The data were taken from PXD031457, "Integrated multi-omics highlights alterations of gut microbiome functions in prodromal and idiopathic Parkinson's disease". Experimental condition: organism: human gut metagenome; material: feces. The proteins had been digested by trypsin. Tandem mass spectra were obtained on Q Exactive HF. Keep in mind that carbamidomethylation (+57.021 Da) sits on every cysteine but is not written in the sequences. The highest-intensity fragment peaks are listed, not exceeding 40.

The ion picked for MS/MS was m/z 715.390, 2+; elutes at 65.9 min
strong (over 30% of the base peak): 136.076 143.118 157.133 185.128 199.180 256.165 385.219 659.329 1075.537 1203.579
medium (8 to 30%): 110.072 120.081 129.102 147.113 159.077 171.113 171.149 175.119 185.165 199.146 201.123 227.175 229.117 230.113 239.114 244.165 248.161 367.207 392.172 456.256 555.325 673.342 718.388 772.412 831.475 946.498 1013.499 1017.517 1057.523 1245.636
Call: IAAVEDLYVAHTK - 99%
PTMs: none
Elemental formula: C65H104N16O20
Share of listed intensity explained: 62%
Backbone bonds with an ion: 11 of 12
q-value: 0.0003
Precursor neutral mass: 1428.765 Da
Residues whose order the peaks leave open: I1-A2
Assignments: 147.11: y1, 248.16: y2, 385.22: y3, 456.26: y4, 555.33: y5, 718.39: y6, 831.48: y7, 946.50: y8, 1075.54: y9, 1245.64: y11, 185.13: b2, 256.17: b3, 129.10: y1-H2O, 367.21: y3-H2O, 1057.52: y9-H2O, 157.13: a2, 143.12: internal-AV-CO, 171.11: internal-AV, 201.12: internal-VE-CO, 229.12: internal-VE, 239.11: internal-HT, 110.07: imm. H, 136.08: imm. Y